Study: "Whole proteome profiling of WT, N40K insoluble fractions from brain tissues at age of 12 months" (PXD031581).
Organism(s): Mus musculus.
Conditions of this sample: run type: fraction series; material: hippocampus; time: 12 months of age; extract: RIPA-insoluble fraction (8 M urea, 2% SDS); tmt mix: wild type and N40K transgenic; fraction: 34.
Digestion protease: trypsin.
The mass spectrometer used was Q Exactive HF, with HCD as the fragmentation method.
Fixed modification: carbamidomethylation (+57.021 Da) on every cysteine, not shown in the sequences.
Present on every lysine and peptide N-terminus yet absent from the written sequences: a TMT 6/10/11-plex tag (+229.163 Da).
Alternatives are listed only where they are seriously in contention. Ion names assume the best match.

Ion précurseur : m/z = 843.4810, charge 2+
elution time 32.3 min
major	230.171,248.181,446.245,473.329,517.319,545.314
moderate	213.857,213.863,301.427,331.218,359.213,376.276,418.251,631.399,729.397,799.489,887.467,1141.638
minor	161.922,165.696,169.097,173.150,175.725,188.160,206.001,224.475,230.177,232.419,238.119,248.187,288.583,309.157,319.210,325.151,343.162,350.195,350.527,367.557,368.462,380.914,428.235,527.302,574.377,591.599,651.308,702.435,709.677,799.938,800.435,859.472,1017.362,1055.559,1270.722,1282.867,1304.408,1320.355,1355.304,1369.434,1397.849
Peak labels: y1 = 376.276, y2 = 473.329, y3 = 574.377, y4 = 631.399, y5 = 702.435, y6 = 799.489, y10 = 1141.638, b1 = 359.213, b2 = 446.245, b3 = 545.314, b5 = 729.397, b6 = 800.435, b7 = 887.467, b9 = 1055.559, b2-H2O = 428.235, b3-H2O = 527.302, a1 = 331.218, a2 = 418.251, a3 = 517.319, a7 = 859.472, int(PA) = 169.097, int(PSAS) = 343.162, intact tag = 230.171
Candidate sequences:
- ESVPSASPAGTPK: 0.99
Formula: C68[13C]8H126N16[15N]2O24; Intensity explained: 70%; Bond coverage: 11 of 12; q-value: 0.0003; Source protein: Vacuolar protein sorting 13D (Vps13d, B1ART2); Observed mass: 1684.947 Da